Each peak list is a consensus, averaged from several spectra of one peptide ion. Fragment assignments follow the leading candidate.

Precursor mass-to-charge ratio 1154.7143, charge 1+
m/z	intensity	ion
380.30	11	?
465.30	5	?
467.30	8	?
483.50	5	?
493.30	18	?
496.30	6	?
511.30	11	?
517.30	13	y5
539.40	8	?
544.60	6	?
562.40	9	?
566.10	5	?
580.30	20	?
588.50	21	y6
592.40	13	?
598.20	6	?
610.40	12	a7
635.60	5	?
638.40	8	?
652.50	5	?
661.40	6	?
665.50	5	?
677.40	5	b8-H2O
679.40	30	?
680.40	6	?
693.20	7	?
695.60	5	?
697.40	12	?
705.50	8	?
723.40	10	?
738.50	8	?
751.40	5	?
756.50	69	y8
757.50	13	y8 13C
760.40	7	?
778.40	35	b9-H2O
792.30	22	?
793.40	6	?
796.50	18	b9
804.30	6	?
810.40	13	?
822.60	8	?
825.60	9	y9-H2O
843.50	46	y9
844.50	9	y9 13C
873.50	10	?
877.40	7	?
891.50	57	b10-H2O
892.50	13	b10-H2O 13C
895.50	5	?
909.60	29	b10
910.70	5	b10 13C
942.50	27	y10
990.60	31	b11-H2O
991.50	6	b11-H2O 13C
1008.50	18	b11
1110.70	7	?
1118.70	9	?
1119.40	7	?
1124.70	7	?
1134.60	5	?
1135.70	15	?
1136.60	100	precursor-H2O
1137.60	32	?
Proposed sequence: IVVSPAAGTIVK
Match probability: 0.99
Next best: none found
Modified residues: none
Calculated mass: 1153.7071 Da
Share of listed intensity explained: 56%
Backbone bonds with an ion: 8 of 11

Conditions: The sample derives from Escherichia coli. Fragment ions were generated by CID. Fragment masses are of low resolution, good to about 0.5 m/z.